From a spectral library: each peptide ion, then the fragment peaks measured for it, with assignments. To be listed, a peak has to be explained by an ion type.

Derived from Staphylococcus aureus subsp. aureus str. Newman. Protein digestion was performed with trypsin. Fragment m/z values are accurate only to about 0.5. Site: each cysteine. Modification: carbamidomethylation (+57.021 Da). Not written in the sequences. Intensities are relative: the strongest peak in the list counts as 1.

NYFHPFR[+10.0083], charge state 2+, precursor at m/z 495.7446
<peaks>
> 185.2 0.052 "y1+"
> 250.1 0.240 "a2+"
> 278.1 0.125 "b2+"
> 332.2 0.082 "y2+"
> 357.2 0.194 "y5++"
> 425.2 0.298 "b3+"
> 429.2 0.586 "y3+"
> 438.7 0.227 "y6++"
> 486.5 1.000 "precursor-H2O++"
> 562.3 0.254 "b4+"
> 566.3 0.520 "y4+"
> 713.4 0.735 "y5+"
</peaks>
Confidence in the match: 0.99